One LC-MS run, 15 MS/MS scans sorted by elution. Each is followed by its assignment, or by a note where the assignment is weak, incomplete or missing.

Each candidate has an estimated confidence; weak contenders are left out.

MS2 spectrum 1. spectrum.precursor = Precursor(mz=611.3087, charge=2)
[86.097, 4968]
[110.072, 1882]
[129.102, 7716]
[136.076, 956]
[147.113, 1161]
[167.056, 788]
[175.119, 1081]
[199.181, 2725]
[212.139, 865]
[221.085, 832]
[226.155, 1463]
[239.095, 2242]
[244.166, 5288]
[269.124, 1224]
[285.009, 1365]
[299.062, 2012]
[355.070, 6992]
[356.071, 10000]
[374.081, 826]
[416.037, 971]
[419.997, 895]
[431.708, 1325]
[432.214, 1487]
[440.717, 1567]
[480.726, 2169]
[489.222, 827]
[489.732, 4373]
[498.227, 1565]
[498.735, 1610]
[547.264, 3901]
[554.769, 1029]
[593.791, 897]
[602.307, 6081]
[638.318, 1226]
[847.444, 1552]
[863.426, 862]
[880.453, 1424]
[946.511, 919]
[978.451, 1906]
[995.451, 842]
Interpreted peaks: {"y1": 147.11, "y2": 244.17, "y8": 995.45, "y8^2": 498.23, "y9^2": 554.77, "b7": 863.43, "b7^2": 432.21, "b8": 978.45, "b8^2": 489.73, "y1-H2O": 129.10, "y2-H2O": 226.16, "y8-H2O^2": 489.22, "b8-H2O^2": 480.73, "a2": 199.18, "parent-H2O^2": 602.31, "imm(L/I)": 86.10}
Ranked matches: {"LIDQLNKDPK, carrying a calcium ion in place of two protons (+37.947 Da) at an undetermined site": "strong"}

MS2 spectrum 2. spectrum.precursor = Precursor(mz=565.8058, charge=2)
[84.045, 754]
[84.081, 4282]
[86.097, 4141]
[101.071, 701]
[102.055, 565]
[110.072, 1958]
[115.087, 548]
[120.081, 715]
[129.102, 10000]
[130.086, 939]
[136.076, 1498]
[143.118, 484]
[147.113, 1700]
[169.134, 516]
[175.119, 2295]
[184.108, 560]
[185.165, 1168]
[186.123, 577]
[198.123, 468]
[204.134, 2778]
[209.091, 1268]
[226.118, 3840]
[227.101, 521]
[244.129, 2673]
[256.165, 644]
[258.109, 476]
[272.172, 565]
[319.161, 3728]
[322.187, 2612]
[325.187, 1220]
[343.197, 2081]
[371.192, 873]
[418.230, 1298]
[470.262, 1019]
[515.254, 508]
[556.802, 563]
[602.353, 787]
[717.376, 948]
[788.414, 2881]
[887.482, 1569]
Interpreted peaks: {"y1": 147.11, "y2": 204.13, "y3": 319.16, "y4": 418.23, "y6": 602.35, "y7": 717.38, "y8": 788.41, "y9": 887.48, "b2": 244.13, "b3": 343.20, "y1-H2O": 129.10, "y1-NH3": 130.09, "y2-H2O": 186.12, "b2-H2O": 226.12, "b2-NH3": 227.10, "b3-H2O": 325.19, "parent-H2O^2": 556.80, "int(ADA)": 258.11, "int(ADAL)": 371.19, "imm(K-NH3)": 84.08, "imm(L/I)": 86.10}
Ranked matches: {"DKVADALVN[+0.9840]GK": "very strong"}

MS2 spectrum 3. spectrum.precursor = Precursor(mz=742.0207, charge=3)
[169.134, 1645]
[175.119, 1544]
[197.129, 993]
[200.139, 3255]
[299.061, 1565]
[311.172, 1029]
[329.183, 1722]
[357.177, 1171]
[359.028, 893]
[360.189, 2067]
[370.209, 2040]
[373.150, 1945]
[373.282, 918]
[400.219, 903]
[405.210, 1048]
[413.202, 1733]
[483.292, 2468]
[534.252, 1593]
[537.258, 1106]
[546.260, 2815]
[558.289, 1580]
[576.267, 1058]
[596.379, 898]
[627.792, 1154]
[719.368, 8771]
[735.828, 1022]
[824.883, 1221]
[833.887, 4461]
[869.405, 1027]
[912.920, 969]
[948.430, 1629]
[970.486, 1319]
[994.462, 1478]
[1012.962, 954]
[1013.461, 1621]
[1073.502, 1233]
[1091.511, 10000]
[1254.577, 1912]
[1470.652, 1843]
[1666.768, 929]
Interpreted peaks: {"y1": 175.12, "y3": 405.21, "y4": 534.25, "y6": 719.37, "y6^2": 360.19, "y8": 994.46, "y9": 1091.51, "y9^2": 546.26, "y10": 1254.58, "y10^2": 627.79, "y12": 1470.65, "y12^2": 735.83, "y14": 1666.77, "y14^2": 833.89, "y15^2": 869.41, "y16^2": 912.92, "y18^2": 1012.96, "b2": 200.14, "b3": 329.18, "b4": 400.22, "b6": 558.29, "b10": 970.49, "y9-H2O": 1073.50, "y9-H2O^2": 537.26, "y14-H2O^2": 824.88, "b3-H2O": 311.17, "int(PV-CO)": 169.13, "int(PV)": 197.13, "int(PGW[+31.9898])": 373.15, "int(PVSE)": 413.20, "int(PVSEY)": 576.27, "y18^2 isotope": 1013.46}
Ranked matches: {"AKEASAPVSEYPGW[+31.9898]GKETER": "strong"}

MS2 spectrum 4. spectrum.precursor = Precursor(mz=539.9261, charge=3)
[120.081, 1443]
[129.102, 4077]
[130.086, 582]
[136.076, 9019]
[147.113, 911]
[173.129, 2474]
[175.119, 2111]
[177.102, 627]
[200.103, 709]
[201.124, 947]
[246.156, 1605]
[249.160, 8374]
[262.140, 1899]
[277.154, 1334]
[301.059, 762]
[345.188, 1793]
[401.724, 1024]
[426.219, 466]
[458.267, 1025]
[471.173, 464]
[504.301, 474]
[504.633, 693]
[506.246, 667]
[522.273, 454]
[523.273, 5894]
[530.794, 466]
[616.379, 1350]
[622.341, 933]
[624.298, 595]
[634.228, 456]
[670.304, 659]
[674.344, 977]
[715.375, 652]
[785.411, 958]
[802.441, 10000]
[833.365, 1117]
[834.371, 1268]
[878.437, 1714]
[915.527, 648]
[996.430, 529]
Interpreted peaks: {"y1": 175.12, "y3": 426.22, "y4": 523.27, "y4^2": 262.14, "y5": 622.34, "y6": 785.41, "b6": 670.30, "b7": 833.37, "b8": 996.43, "y4-NH3": 506.25, "int(PDEE)": 471.17, "imm(Y)": 136.08}
Ranked matches: {"KAPDEEYYVPGH[+57.0215]R": "moderate"}

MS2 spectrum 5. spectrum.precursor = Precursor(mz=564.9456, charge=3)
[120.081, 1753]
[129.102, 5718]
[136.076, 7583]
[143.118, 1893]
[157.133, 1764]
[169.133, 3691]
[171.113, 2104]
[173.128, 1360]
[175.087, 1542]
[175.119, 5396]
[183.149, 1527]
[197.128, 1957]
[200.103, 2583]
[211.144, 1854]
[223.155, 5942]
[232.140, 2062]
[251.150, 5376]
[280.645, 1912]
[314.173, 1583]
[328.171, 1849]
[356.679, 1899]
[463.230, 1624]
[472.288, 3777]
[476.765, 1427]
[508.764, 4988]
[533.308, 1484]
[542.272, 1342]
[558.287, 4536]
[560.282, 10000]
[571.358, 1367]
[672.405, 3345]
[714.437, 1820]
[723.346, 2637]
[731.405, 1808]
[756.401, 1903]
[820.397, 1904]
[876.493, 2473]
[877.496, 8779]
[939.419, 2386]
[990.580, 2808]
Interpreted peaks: {"y4": 463.23, "y5": 560.28, "y5^2": 280.65, "y6": 723.35, "y8": 939.42, "b6": 558.29, "b7^2": 328.17, "y1-H2O": 129.10, "imm(Y)": 136.08}
Ranked matches: {"AKEASAPVSEYPGW[+15.9949]GK": "very weak"}

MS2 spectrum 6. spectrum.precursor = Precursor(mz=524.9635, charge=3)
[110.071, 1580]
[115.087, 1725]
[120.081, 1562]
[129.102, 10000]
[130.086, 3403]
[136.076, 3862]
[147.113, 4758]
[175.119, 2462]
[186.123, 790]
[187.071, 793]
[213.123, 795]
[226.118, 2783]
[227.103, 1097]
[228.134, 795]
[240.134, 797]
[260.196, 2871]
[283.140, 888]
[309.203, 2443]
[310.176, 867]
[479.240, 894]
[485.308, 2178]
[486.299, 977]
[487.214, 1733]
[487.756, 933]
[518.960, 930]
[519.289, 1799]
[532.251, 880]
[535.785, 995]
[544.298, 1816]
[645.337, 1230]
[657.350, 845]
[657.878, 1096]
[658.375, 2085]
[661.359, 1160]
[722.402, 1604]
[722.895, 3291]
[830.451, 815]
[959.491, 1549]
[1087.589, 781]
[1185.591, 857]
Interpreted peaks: {"y1": 147.11, "y2": 260.20, "y4": 486.30, "y11^2": 658.38, "y12^2": 722.90, "b8^2": 487.76, "b9": 1087.59, "b9^2": 544.30, "b11^2": 657.35, "y1-H2O": 129.10, "y1-NH3": 130.09, "b2-H2O": 240.13, "b8-NH3^2": 479.24, "b9-NH3^2": 535.79, "parent-H2O^3": 518.96, "parent-NH3^3": 519.29, "int(PQ[+0.9840])": 227.10, "imm(Y)": 136.08}
Ranked matches: {"KESNRPVYIPQ[+0.9840]IK": "strong"}

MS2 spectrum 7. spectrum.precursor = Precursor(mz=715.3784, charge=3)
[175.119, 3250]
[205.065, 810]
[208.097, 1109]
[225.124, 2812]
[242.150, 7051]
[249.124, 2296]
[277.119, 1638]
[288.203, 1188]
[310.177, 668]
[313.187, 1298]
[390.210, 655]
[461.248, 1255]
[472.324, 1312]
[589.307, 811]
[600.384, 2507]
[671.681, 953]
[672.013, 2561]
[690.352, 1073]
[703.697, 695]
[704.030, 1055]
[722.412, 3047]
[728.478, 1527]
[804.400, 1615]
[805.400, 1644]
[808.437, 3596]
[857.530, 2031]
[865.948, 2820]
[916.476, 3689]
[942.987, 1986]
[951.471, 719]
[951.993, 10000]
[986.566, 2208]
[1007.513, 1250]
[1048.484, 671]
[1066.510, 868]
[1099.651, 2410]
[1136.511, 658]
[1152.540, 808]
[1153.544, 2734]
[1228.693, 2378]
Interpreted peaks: {"y1": 175.12, "y2": 288.20, "y4": 472.32, "y5": 600.38, "y6": 728.48, "y8": 986.57, "y9": 1099.65, "y10": 1228.69, "y12^2": 722.41, "y14^2": 808.44, "y15^2": 865.95, "y16^2": 916.48, "y17^2": 951.99, "b2": 242.15, "b3": 313.19, "y17-H2O^2": 942.99, "y18-NH3^2": 1007.51, "b2-NH3": 225.12}
Ranked matches: {"LQATN[+0.9840]GDSKELEEKQALLR": "very strong"}

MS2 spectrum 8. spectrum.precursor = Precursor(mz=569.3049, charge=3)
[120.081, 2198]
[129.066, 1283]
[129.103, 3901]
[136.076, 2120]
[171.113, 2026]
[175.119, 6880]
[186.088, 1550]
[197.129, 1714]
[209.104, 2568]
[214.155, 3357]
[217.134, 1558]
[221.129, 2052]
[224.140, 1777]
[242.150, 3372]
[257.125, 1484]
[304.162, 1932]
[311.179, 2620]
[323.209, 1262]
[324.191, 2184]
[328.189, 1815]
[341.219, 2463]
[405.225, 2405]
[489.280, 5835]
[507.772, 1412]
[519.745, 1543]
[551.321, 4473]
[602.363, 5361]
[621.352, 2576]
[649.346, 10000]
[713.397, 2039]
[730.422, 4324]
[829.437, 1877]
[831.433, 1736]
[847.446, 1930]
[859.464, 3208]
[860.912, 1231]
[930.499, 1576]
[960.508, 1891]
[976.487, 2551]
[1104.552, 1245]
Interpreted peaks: {"y1": 175.12, "y2": 304.16, "y3": 489.28, "y4": 602.36, "y5": 730.42, "y6": 859.46, "y7": 960.51, "b3": 405.23, "b5": 649.35, "b7": 847.45, "b8": 976.49, "b9": 1104.55, "y5-NH3": 713.40, "b7-H2O": 829.44, "a2": 221.13, "a5": 621.35, "int(QI-CO)": 214.16, "int(QI)": 242.15, "imm(F)": 120.08}
Ranked matches: {"TFRPFPTEQIK[+57.0215]ER": "moderate"}

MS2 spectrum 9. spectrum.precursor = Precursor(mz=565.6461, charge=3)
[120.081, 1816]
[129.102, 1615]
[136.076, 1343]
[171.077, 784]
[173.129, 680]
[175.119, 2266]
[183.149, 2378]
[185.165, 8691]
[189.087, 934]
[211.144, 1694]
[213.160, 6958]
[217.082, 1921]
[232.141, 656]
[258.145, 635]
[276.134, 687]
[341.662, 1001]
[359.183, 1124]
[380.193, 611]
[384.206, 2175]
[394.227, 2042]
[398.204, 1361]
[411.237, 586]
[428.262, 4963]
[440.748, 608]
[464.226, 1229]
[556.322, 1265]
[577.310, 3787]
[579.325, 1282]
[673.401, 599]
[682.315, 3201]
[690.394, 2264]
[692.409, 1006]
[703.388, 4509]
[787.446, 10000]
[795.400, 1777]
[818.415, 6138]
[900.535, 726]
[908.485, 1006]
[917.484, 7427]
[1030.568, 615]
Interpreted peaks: {"y1": 175.12, "y3": 464.23, "y4": 577.31, "y5": 690.39, "y6": 787.45, "y6^2": 394.23, "y7": 900.54, "b2": 217.08, "b6": 682.32, "b6^2": 341.66, "b7": 795.40, "b7^2": 398.20, "b8": 908.49, "y2-H2O": 359.18, "a2": 189.09, "int(EHL)": 380.19}
Ranked matches: {"TDAKEHLLPLLSW[+15.9949]R": "moderate"}

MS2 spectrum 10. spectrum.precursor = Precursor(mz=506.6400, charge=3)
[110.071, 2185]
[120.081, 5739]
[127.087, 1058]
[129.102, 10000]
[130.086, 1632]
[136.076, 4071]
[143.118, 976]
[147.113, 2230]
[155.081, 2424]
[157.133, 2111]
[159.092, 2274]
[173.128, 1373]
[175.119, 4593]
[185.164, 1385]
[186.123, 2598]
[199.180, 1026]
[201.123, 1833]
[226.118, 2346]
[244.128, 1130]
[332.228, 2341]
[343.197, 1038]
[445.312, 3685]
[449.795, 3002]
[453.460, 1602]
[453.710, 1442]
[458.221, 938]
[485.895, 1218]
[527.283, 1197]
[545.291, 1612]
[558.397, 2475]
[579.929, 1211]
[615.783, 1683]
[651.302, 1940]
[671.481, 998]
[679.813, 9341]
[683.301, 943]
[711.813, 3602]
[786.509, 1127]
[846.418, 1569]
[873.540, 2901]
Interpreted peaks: {"y1": 147.11, "y3": 332.23, "y4": 445.31, "y5": 558.40, "y6": 671.48, "y7": 786.51, "y8": 873.54, "b2": 244.13, "b3": 343.20, "b5": 545.29, "b8": 846.42, "y1-H2O": 129.10, "y1-NH3": 130.09, "b2-H2O": 226.12, "b5-H2O": 527.28}
Ranked matches: {"DKVTTVSDLLLGKK as its M+1 isotope": "strong"}

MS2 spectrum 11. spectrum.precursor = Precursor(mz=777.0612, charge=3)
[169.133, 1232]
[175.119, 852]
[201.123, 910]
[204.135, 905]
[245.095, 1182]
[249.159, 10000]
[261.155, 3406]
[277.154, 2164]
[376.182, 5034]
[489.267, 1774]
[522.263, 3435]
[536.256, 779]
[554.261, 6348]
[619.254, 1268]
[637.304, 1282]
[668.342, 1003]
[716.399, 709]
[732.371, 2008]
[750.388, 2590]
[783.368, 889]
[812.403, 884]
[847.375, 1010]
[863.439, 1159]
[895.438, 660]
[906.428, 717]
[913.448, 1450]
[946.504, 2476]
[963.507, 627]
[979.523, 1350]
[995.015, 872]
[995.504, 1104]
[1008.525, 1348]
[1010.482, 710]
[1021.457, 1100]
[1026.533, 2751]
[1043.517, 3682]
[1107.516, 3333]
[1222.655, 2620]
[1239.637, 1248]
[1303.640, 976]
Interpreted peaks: no ion series assigned
Ranked matches: {"TPWFEHPVPFQEAAETGTRK as its M+1 isotope": "weak", "LEPGTIAEAQMIASREDIPMR as its M+1 isotope": "very weak"}

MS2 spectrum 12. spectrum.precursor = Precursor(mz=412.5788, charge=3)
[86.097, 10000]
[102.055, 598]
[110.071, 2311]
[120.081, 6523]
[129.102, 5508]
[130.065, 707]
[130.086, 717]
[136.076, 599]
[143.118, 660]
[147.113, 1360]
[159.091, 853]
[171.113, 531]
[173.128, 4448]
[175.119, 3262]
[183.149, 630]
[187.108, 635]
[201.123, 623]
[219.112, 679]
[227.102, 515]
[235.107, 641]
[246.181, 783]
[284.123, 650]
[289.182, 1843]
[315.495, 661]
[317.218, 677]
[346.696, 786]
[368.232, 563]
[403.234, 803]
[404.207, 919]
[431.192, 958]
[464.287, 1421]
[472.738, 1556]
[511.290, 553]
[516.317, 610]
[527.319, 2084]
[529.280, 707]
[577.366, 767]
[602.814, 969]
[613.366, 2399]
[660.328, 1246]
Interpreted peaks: {"y1": 147.11, "y2": 246.18, "y3": 317.22, "y4": 464.29, "y5": 577.37, "b5": 511.29, "y1-H2O": 129.10, "y1-NH3": 130.09, "int(PEG)": 284.12, "int(PEGF)": 431.19, "imm(L/I)": 86.10, "imm(E)": 102.06, "imm(F)": 120.08}
Ranked matches: {"KVPEGFIFAVK as its M+1 isotope": "strong"}

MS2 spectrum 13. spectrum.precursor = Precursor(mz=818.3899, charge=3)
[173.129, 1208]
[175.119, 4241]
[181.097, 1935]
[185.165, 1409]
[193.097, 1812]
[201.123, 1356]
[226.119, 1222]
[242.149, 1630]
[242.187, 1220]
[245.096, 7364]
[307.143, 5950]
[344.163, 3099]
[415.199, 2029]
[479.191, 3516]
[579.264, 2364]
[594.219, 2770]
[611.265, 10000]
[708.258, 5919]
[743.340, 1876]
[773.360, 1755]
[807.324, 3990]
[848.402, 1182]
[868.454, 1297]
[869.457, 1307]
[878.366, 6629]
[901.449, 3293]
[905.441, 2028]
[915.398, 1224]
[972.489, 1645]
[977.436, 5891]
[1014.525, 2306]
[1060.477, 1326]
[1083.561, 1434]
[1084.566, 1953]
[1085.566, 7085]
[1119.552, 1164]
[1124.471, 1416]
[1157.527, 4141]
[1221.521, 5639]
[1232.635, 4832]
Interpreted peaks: {"y2": 307.14, "y4": 479.19, "y5": 594.22, "y6": 708.26, "y7": 807.32, "y8": 878.37, "y9": 977.44, "y10": 1124.47, "y11": 1221.52, "y11^2": 611.27, "b2": 242.19, "b9": 901.45, "b10": 1014.53, "b11": 1085.57, "b12": 1232.64, "y10-CH4SO": 1060.48, "y11-CH4SO": 1157.53, "y11-CH4SO^2": 579.26, "int(GAL)": 242.15, "int(PM[+15.9949])": 245.10, "int(PM[+15.9949]V)": 344.16, "int(PM[+15.9949]VA)": 415.20}
Ranked matches: {"LKAMEAEGALAFPM[+15.9949]VAVNN[+0.9840]GDC[+57.0215]K": "very strong"}

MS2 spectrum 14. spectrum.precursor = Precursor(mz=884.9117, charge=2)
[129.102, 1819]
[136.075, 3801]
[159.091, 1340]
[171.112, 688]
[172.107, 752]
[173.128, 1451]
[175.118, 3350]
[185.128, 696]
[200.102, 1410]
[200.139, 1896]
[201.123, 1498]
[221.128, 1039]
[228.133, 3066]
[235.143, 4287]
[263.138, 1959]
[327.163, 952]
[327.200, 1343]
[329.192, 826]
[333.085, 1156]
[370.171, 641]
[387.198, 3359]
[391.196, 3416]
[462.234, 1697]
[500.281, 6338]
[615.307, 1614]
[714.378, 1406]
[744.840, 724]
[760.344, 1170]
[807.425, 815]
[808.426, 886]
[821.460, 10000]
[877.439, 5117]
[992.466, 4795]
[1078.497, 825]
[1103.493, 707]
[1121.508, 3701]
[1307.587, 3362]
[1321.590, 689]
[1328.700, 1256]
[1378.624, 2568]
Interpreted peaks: {"y1": 175.12, "y3": 387.20, "y4": 500.28, "y5": 615.31, "y6": 714.38, "y7": 877.44, "y8": 992.47, "y9": 1121.51, "y10": 1307.59, "y11": 1378.62, "b2": 263.14, "b3": 391.20, "b4": 462.23, "y3-NH3": 370.17, "y9-H2O": 1103.49, "y12-H2O^2": 744.84, "a2": 235.14, "int(QA-CO)": 172.11, "int(QA)": 200.10, "int(VQ-CO)": 200.14, "int(VQ)": 228.13, "imm(Y)": 136.08, "imm(W)": 159.09}
Ranked matches: {"YVQAWEN[+0.9840]YVDLPDR": "very strong"}

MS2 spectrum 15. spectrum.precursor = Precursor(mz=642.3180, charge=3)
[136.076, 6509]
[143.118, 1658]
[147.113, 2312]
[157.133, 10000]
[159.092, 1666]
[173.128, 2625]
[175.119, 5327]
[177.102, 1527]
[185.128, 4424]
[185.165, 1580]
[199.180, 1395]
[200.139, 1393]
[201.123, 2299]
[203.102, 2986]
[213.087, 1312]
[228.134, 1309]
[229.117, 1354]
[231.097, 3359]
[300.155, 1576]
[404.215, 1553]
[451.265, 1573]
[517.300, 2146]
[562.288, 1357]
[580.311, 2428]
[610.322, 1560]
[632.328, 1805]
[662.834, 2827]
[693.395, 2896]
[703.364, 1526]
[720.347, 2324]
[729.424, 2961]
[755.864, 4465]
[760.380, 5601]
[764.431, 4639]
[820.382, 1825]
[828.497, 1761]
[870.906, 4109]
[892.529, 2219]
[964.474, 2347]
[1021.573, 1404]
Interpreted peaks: {"y1": 175.12, "y3": 451.27, "y4": 580.31, "y5": 693.40, "y6": 764.43, "y7": 892.53, "y8": 1021.57, "y11^2": 662.83, "y12^2": 720.35, "y13^2": 755.86, "y14^2": 820.38, "y15^2": 870.91, "b2": 185.13, "a2": 157.13, "int(KA)": 200.14, "int(TE-CO)": 203.10, "int(TE-H2O)": 213.09, "int(TE)": 231.10, "imm(Y)": 136.08}
Ranked matches: {"ALTEAN[+0.9840]GDMEKAIEYLR": "very strong"}

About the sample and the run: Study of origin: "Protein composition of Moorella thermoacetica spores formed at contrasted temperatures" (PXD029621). The biological material was derived from Moorella thermoacetica ATCC 39073. The proteins were cleaved with trypsin. The peptide ions were fragmented by HCD; the mass spectrometer was Exactive Plus.